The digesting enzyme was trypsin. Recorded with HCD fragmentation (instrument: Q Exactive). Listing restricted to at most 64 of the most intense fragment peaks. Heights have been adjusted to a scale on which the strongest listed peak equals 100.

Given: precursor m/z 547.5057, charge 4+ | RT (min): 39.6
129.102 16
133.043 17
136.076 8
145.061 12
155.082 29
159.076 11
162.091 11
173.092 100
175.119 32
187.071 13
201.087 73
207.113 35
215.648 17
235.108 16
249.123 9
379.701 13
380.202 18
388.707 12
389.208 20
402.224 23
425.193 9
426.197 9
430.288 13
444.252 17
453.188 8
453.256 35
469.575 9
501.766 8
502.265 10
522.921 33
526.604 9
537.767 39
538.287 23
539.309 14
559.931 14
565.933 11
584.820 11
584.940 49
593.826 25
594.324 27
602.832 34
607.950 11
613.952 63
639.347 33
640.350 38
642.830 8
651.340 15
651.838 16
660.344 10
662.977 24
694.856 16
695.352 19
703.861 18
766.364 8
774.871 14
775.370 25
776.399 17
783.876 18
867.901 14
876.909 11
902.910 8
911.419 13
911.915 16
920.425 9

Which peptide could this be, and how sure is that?
AEFSGEC[Carbamidomethyl]SN[Deamidated]LADRGFDRVR (very strong)

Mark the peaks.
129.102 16 n/a
133.043 17 imm(C(cam))
136.076 8 n/a
145.061 12 int SG
155.082 29 n/a
159.076 11 int GE-CO
162.091 11 n/a
173.092 100 a2
175.119 32 y1
187.071 13 int GE
201.087 73 b2
207.113 35 int FS-CO
215.648 17 y3(2+)
235.108 16 int FS
249.123 9 n/a
379.701 13 n/a
380.202 18 n/a
388.707 12 n/a
389.208 20 n/a
402.224 23 y10(3+)
425.193 9 n/a
426.197 9 n/a
430.288 13 y3
444.252 17 y7-H2O(2+)
453.188 8 n/a
453.256 35 y7(2+)
469.575 9 y12(3+)
501.766 8 y8-H2O(2+)
502.265 10 y8-H2O(2+) M+1
522.921 33 y13(3+)
526.604 9 n/a
537.767 39 n/a
538.287 23 n/a
539.309 14 n/a
559.931 14 n/a
565.933 11 y14(3+)
584.820 11 n/a
584.940 49 y15(3+)
593.826 25 y10-H2O(2+)
594.324 27 y10-NH3(2+)
602.832 34 y10(2+)
607.950 11 n/a
613.952 63 y16(3+)
639.347 33 n/a
640.350 38 n/a
642.830 8 n/a
651.340 15 y11-H2O(2+)
651.838 16 y11-NH3(2+)
660.344 10 y11(2+)
662.977 24 y17(3+)
694.856 16 y12-H2O(2+)
695.352 19 y12-NH3(2+)
703.861 18 y12(2+)
766.364 8 n/a
774.871 14 y13-H2O(2+)
775.370 25 y13-NH3(2+)
776.399 17 n/a
783.876 18 y13(2+)
867.901 14 y15-H2O(2+)
876.909 11 y15(2+)
902.910 8 n/a
911.419 13 y16-H2O(2+)
911.915 16 y16-NH3(2+)
920.425 9 y16(2+)